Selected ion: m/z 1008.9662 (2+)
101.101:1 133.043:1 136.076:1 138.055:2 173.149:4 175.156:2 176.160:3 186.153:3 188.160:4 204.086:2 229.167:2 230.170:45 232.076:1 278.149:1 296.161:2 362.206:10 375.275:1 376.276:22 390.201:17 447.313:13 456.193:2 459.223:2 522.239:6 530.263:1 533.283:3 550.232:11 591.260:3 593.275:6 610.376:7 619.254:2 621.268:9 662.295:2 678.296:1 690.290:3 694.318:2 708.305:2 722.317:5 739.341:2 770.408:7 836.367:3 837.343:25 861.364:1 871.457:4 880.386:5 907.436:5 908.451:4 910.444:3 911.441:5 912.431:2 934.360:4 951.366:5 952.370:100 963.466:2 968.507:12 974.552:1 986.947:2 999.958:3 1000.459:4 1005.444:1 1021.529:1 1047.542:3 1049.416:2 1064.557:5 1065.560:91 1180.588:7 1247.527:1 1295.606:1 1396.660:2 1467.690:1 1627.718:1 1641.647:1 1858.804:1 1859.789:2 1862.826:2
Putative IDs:
1) [TMT6plex]-C[Carbamidomethyl]C[Carbamidomethyl]ATDDPPTC[Carbamidomethyl]YAK[TMT6plex]: near certain, 99%
Elemental formula: C78[13C]8H135N19[15N]2O28S3 | Precursor mass error: +1.1 ppm | Share of listed intensity explained: 84% | Cleavages seen: 12 of 12 | Observed mass: 2015.918 Da | Residues whose order the peaks leave open: none
Fragment ions:
- y1, 376.276
- y2, 447.313
- y3, 610.376
- y4, 770.408
- y5, 871.457
- y6, 968.507
- y7, 1065.560
- y7²⁺, 533.283
- y8, 1180.588
- y9, 1295.606
- y10, 1396.660
- y11, 1467.690
- y12, 1627.718
- b1, 390.201
- b2, 550.232
- b3, 621.268
- b4, 722.317
- b5, 837.343
- b6, 952.370
- b7, 1049.416
- b9, 1247.527
- b12, 1641.647
- y7-H2O, 1047.542
- b6-H2O, 934.360
- a1, 362.206
- a2, 522.239
- a3, 593.275
- a4, 694.318
- p-H2O²⁺, 999.958
- p-NH3²⁺, 1000.459
- int(C[Carbamidomethyl]A), 232.076
- int(PPT-H2O), 278.149
- int(PPT), 296.161
- int(PPTC[Carbamidomethyl]), 456.193
- int(PPTC[Carbamidomethyl]Y), 619.254
- int(PPTC[Carbamidomethyl]YA), 690.290
- imm. C(cam), 133.043
- imm. Y, 136.076
- cleaved tag, 230.170

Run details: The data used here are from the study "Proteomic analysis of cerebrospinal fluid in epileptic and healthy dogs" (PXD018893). Sample: Canis lupus familiaris. Recorded for this sample: material: cerebrospinal fluid. The proteins had been digested by trypsin. The mass spectrometer was Q Exactive Plus.